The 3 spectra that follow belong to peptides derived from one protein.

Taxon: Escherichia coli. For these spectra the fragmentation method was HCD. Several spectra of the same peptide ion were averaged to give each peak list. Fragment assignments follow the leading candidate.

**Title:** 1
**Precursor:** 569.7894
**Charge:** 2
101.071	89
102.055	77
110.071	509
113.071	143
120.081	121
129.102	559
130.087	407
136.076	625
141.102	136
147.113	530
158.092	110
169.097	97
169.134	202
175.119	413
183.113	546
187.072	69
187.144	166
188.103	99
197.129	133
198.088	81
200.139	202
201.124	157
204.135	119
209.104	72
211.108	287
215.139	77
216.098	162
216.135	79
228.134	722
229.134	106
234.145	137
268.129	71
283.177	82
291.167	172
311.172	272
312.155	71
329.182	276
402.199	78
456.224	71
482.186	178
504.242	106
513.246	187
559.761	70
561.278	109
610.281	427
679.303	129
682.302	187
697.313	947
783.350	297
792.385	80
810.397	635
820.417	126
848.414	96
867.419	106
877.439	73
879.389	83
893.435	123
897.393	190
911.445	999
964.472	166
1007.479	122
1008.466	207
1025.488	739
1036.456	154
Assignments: 129.10 y1-H2O; 130.09 y1-NH3; 141.10 PA-CO internal; 147.11 y1; 169.10 PA internal; 183.11 LS-H2O internal; 187.14 TL-CO internal; 188.10 NT-CO internal; 197.13 TL-H2O internal; 198.09 NT-H2O internal; 200.14 a2; 201.12 LS internal; 211.11 b2-NH3; 215.14 TL internal; 216.10 NT internal; 216.14 y2-H2O; 228.13 b2; 229.13 b2+i; 234.15 y2; 291.17 y3; 311.17 b3-H2O; 312.16 b3-NH3; 329.18 b3; 456.22 y9²⁺; 504.24 y10-H2O²⁺; 561.28 parent-NH3²⁺; 610.28 y6; 679.30 y7-H2O; 697.31 y7; 792.39 y8-H2O; 810.40 y8; 820.42 a8; 848.41 b8; 893.44 y9-H2O; 911.45 y9; 1007.48 y10-H2O; 1008.47 y10-NH3; 1025.49 y10
Interpretation: LNTLSPAEGSK and a sodium ion in place of a proton (+21.982 Da), position not fixed by the fragments 99%

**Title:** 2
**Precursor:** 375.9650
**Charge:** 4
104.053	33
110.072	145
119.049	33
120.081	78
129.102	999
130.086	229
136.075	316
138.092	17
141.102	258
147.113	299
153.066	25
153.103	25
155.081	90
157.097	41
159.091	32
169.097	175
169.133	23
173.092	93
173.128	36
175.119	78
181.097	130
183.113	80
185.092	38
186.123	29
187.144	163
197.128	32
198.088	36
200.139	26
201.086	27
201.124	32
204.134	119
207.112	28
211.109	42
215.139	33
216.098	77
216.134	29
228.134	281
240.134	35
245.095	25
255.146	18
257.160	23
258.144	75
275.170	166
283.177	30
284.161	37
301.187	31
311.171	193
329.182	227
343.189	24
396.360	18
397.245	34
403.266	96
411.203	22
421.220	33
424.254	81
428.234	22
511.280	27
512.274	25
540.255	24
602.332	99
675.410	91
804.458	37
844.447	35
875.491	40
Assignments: 129.10 y1-H2O; 130.09 y1-NH3; 138.09 y3²⁺; 147.11 y1; 186.12 y2-H2O; 200.14 a2; 204.13 y2; 211.11 b2-NH3; 228.13 b2; 257.16 y3-H2O; 258.14 y3-NH3; 275.17 y3; 301.19 a3; 311.17 b3-H2O; 329.18 b3; 403.27 y4; 424.25 b4-H2O; 512.27 b5-NH3; 675.41 y7; 804.46 y8; 875.49 y9
Interpretation: LNTLSPAEGSKKAGK 99%

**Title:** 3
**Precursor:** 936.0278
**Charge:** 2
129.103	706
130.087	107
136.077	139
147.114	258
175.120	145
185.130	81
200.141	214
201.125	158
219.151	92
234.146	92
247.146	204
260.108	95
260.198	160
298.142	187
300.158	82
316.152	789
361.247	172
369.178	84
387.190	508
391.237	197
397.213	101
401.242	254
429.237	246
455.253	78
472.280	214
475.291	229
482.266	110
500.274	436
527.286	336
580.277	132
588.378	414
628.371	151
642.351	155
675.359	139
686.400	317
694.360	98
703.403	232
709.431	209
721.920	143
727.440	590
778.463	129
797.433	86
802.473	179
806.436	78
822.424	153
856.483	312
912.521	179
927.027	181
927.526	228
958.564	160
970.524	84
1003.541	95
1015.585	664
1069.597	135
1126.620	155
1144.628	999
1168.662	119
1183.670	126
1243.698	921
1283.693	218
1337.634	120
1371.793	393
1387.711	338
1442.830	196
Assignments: 129.10 y1-H2O; 130.09 y1-NH3; 147.11 y1; 185.13 LA internal; 200.14 AK internal; 201.13 b2; 260.20 y2; 298.14 b3-H2O; 300.16 DLA internal; 316.15 b3; 361.25 y3; 387.19 SDLA internal; 401.24 a4; 429.24 b4; 472.28 a5; 475.29 y4; 482.27 b5-H2O; 500.27 b5; 588.38 y5; 628.37 b6; 642.35 b13²⁺; 686.40 y13²⁺; 703.40 y6; 709.43 b7-H2O; 721.92 y14²⁺; 727.44 b7; 778.46 y15²⁺; 797.43 b16-H2O²⁺; 802.47 y7; 806.44 b16²⁺; 856.48 b8; 927.03 parent-H2O²⁺; 927.53 parent-NH3²⁺; 958.56 y9; 970.52 b10; 1015.59 y10; 1069.60 b11; 1126.62 y11-H2O; 1144.63 y11; 1168.66 b12; 1243.70 y12; 1283.69 b13; 1371.79 y13; 1442.83 y14
Interpretation: LSDLAKVEGGVVDLNTLK 99%

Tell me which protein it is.
Large ribosomal subunit protein uL15 (rplO, P02413).

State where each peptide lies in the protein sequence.
LNTLSPAEGSK (3-13), LNTLSPAEGSKKAGK (3-17), LSDLAKVEGGVVDLNTLK (79-96).

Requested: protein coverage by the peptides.
The peptides include 33 of the 144 residues of the protein (23%).